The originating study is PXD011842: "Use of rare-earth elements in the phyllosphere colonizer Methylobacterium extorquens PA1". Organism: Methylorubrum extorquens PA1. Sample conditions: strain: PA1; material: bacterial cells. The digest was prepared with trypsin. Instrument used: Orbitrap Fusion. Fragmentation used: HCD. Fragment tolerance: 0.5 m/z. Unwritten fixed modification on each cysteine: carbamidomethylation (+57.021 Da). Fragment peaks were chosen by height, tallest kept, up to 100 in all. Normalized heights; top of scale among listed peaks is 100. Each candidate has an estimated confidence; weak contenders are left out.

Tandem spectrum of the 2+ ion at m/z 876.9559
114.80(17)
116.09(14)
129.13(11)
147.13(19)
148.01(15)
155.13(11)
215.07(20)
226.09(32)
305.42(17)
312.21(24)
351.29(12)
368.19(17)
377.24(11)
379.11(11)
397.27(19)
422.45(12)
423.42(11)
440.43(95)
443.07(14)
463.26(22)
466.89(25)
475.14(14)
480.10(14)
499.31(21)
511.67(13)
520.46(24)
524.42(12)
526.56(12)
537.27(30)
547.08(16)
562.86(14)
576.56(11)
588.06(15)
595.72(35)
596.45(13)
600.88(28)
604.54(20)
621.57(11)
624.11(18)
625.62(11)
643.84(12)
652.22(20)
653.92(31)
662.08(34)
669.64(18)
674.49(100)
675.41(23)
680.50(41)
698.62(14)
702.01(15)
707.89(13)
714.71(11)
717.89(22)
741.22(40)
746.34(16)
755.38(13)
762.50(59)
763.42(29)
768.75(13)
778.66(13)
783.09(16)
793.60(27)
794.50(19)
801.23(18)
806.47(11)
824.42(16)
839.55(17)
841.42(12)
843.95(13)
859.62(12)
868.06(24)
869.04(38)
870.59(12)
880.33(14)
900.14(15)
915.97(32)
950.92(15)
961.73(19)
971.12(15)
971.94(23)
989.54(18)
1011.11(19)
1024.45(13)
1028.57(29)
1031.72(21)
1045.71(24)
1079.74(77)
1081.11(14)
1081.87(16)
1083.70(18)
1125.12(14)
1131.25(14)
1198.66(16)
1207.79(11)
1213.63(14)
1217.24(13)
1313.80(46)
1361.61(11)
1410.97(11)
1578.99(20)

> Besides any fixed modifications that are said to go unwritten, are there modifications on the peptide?
None to report.

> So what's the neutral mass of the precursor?
Result 1751.897 Da; calc: (m/z − 1.00728) × 2.

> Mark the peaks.
674.49: y(6)
1313.80: y(12)
440.43: b(4)
537.27: b(5)
1079.74: b(10)
1578.99: b(15)
520.46: b(5)-NH3
868.06: parent-H2O++
675.41: y(6) M+1

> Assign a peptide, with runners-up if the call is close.
APRDPAWVADGIISER
Confidence: 0.95

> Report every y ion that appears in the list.
y6 and y12.

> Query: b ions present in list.
b4, b5, b10 and b15.

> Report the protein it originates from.
Heme biosynthesis protein HemY (KEC54_03980, A0AAX3WJA2), residues 391 to 406 (other genes whose proteins hold it: 1).